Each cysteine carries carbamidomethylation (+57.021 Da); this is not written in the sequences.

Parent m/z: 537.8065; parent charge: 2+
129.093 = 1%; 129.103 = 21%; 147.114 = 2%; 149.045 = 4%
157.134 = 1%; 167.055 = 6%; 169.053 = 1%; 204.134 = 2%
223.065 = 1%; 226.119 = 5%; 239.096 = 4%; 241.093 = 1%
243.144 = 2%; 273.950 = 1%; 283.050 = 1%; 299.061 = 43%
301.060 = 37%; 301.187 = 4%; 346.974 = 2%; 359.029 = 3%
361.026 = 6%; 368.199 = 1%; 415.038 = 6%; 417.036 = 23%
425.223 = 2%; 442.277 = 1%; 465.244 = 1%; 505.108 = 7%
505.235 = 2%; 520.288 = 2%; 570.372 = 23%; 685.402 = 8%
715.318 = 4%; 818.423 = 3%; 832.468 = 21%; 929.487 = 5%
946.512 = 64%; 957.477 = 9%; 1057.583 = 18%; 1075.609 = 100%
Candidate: KNFDLRPGK
How sure: confident
Alternatives: none close
PTMs: none | Precursor error: +0.3 ppm | Share of listed intensity explained: 36% | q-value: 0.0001 | Neutral mass: 1073.598 Da
Interpreted peaks: 129.103 y1-H2O; 147.114 y1; 204.134 y2; 226.119 b2-NH3; 243.144 b2; 301.187 y3; 465.244 y8-NH3^2; 505.235 b4; 570.372 y5; 685.402 y6; 832.468 y7; 929.487 y8-NH3; 946.512 y8

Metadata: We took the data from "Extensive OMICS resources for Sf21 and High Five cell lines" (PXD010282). The study covers Spodoptera frugiperda and Trichoplusia ni. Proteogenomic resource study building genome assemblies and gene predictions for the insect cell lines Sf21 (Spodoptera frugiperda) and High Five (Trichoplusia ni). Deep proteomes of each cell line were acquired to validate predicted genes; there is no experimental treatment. Sample details: strain: High Five; material: cells; extract: tryptic peptides, high pH reversed-phase prefractionated; method: MaxQuant Andromeda peak list, HCD FTMS. Protein digestion was performed with trypsin. These are deconvoluted peaks, so an ion of higher charge, the precursor included, can appear at its 1+ m/z.